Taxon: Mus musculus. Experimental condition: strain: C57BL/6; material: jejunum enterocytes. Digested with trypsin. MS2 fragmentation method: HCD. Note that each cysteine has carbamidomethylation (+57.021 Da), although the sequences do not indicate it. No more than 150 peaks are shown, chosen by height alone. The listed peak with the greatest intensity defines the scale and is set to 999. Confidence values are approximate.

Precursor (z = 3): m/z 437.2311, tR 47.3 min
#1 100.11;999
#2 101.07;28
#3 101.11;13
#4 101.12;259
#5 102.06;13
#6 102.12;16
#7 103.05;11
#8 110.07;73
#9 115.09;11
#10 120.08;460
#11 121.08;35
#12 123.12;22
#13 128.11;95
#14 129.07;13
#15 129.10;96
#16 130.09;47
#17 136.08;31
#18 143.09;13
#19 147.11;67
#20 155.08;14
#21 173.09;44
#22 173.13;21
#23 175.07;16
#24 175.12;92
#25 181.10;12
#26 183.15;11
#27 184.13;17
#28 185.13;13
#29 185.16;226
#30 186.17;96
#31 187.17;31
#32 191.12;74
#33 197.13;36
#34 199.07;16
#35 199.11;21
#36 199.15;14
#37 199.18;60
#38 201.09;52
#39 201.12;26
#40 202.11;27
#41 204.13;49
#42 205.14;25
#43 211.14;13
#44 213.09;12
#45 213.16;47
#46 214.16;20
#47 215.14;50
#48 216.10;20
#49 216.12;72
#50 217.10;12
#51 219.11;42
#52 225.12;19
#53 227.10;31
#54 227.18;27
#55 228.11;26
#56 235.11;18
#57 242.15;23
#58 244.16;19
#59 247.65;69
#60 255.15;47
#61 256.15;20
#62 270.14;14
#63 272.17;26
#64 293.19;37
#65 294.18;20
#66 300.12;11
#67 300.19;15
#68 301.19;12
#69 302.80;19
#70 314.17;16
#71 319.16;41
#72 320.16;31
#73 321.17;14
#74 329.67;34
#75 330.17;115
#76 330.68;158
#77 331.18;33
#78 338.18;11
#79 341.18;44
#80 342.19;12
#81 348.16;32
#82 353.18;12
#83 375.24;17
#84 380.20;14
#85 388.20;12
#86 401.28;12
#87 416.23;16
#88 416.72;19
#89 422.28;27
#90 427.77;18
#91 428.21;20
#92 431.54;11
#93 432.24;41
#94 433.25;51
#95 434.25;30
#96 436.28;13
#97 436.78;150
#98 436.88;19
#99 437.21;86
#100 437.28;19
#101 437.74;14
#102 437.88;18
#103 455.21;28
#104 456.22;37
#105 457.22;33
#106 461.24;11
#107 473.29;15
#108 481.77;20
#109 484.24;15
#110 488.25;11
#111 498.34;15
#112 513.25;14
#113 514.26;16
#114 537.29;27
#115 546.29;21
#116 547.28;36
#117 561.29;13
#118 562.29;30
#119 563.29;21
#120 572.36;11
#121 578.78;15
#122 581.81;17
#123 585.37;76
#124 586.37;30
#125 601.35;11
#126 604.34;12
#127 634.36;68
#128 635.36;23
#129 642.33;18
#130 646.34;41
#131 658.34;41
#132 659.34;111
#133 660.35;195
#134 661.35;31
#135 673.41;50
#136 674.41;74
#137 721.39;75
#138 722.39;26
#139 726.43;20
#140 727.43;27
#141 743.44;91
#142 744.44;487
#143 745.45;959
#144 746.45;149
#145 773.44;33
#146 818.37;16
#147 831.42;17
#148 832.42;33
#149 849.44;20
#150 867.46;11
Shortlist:
  FAELQSPN[Deamidated]KFK: 95%
Modifications: deamidation on N8
Elemental formula: C61H92N14O18
Bonds covered: 9 of 10
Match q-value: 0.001
Precursor neutral mass: 1308.671 Da
Stretches of unproven order: P7-N8
Fragment ions: immonium Q = 101.07; immonium E = 102.06; immonium F = 120.08; immonium F 13C = 121.08; y1-H2O = 129.10; y1-NH3 = 130.09; y1 = 147.11; a2 = 191.12; b2 = 219.11; y2 = 294.18; b3 = 348.16; y7-NH3(2+) = 416.72; y3 = 422.28; b4 = 461.24; y8(2+) = 481.77; y9-H2O(2+) = 537.29; y9(2+) = 546.29; y10(2+) = 581.81; y5 = 634.36; y5 13C = 635.36; y6 = 721.39; y6 13C = 722.39; y7-NH3 = 832.42; y7 = 849.44